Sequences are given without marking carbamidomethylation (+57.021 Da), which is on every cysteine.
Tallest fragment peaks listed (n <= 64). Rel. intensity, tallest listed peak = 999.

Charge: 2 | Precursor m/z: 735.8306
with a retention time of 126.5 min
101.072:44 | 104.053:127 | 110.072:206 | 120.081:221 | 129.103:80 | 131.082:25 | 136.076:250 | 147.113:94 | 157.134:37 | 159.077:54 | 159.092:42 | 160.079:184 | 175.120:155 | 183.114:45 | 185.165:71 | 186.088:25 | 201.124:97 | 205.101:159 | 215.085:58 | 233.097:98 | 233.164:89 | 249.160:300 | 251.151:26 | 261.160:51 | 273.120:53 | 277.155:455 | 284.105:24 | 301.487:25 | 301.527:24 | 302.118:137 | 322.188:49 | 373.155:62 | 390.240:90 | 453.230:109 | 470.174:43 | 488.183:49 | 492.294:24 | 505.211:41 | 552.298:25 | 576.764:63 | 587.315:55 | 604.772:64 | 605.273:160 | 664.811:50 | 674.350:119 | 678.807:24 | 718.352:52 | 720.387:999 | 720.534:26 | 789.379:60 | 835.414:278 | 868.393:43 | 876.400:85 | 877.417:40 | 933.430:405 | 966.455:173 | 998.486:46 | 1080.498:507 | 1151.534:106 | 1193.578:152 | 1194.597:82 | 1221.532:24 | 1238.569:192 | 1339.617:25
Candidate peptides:
  MTSANMDPAVMFR (0.99)
Precursor mass error: +0.1 ppm; Backbone bonds with an ion: 11 of 12; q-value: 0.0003; Protein match: Rap guanine nucleotide exchange factor 6 (RAPGEF6, A0A8V0YWD7); Measured neutral mass: 1469.647 Da; Residues whose order the peaks leave open: P8-A9
Explained peaks:
- Imm-M, 104.053
- Imm-F, 120.081
- internal SA-CO, 131.082
- internal SA, 159.077
- y1, 175.120
- internal AN, 186.088
- a2, 205.101
- b2-H2O, 215.085
- b2, 233.097
- internal SAN, 273.120
- b3-H2O, 302.118
- y2, 322.188
- b4-H2O, 373.155
- y3, 453.230
- b5-NH3, 488.183
- b5, 505.211
- y4, 552.298
- y6, 720.387
- y7, 835.414
- y8, 966.455
- y9, 1080.498
- y10, 1151.534
- y11-NH3, 1221.532
- y11, 1238.569
- y12, 1339.617

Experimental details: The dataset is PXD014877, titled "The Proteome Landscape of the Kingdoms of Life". Sample conditions: organism: Gallus gallus; fraction: high-pH fraction 7. The proteins underwent trypsin digestion. Instrument and fragmentation method: Q Exactive, HCD.